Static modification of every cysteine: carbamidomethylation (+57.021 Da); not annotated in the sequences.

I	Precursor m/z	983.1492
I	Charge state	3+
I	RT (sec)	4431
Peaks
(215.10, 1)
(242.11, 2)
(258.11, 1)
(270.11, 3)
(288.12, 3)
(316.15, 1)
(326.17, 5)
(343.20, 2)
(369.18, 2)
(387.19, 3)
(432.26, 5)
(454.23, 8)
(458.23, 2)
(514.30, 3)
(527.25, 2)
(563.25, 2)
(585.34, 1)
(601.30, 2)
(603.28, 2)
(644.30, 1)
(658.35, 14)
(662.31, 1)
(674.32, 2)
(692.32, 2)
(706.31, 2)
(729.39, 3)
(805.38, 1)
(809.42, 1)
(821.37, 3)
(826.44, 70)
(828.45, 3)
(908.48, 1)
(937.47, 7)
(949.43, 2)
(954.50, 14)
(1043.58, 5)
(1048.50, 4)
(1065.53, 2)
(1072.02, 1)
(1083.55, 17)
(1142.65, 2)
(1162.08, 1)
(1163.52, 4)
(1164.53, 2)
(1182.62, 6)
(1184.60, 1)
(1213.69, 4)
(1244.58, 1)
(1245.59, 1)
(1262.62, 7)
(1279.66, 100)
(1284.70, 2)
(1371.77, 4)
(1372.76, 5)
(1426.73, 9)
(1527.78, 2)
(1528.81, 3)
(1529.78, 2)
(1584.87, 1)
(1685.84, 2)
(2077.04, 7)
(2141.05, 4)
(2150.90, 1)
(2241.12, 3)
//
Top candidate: ASEVASFEQVDVSATFPVEQPAPESGLR
Reliability: very strong, 99%
Modifications: none
Chemical formula: C129H199N33O46
Theoretical neutral mass: 2946.4247 Da
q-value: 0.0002
Protein: Large ribosomal subunit protein eL13 (RPL13, O59931)
Position in protein: 132-159
Measured neutral mass: 2946.426 Da
What each peak is: 432.26 -> y4, 658.35 -> y6, 729.39 -> y7, 826.44 -> y8, 954.50 -> y9, 1083.55 -> y10, 1182.62 -> y11, 1279.66 -> y12, 1426.73 -> y13, 1527.78 -> y14, 1685.84 -> y16, 1245.59 -> y23^2, 288.12 -> b3, 387.19 -> b4, 458.23 -> b5, 692.32 -> b7, 821.37 -> b8, 949.43 -> b9, 1048.50 -> b10, 1163.52 -> b11, 809.42 -> y8-NH3, 937.47 -> y9-NH3, 1065.53 -> y10-H2O, 1262.62 -> y12-NH3, 270.11 -> b3-H2O, 369.18 -> b4-H2O, 527.25 -> b6-H2O, 674.32 -> b7-H2O, 1244.58 -> b12-H2O, 215.10 -> int(VD), 258.11 -> int(EQ), 316.15 -> int(SEV), 326.17 -> int(PVE), 454.23 -> int(PVEQ)

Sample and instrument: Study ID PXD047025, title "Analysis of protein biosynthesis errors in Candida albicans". organism=Candida albicans. Recorded for this sample: strain: T0; genotype: wild type; material: cells; medium: YPD; time: exponential phase (OD 1.0-1.5). For digestion, trypsin was used. Acquisition instrument: Q Exactive.